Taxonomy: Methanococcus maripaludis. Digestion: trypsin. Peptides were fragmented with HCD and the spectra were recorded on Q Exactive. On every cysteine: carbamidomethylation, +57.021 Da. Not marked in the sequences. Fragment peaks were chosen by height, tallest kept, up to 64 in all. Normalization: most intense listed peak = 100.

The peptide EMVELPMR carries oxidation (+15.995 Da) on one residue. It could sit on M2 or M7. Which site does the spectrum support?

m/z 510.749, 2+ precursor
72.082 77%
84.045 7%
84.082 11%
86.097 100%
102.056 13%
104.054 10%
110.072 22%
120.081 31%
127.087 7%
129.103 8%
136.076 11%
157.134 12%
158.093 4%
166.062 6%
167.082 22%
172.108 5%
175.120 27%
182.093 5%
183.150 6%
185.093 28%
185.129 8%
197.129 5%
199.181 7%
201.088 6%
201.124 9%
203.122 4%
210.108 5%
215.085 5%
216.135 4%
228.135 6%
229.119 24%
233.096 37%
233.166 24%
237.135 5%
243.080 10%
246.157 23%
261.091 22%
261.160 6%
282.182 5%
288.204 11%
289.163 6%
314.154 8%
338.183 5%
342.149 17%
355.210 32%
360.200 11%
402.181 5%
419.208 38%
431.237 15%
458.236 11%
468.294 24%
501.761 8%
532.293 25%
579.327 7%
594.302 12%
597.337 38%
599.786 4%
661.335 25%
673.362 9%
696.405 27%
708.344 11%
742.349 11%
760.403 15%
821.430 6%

The site is M7, and the peptide is written EMVELPM(+15.99)R. Supporting ion data: y3 at 419.208, y4 at 532.293 and y5 at 661.335. Fit: M7, not M2.

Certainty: 0.99
Ions assigned:
- 175.120: y1
- 419.208: y3
- 532.293: y4
- 661.335: y5
- 760.403: y6
- 261.091: b2
- 158.093: y1-17
- 355.210: y3-64
- 402.181: y3-17
- 468.294: y4-64
- 597.337: y5-64
- 696.405: y6-64
- 243.080: b2-18
- 342.149: b3-18
- 102.056: a1
- 233.096: a2
- 201.124: VE-28 internal
- 229.119: VE internal
- 72.082: V immonium
- 84.045: E-18 immonium
- 86.097: L/I immonium
- 104.054: M immonium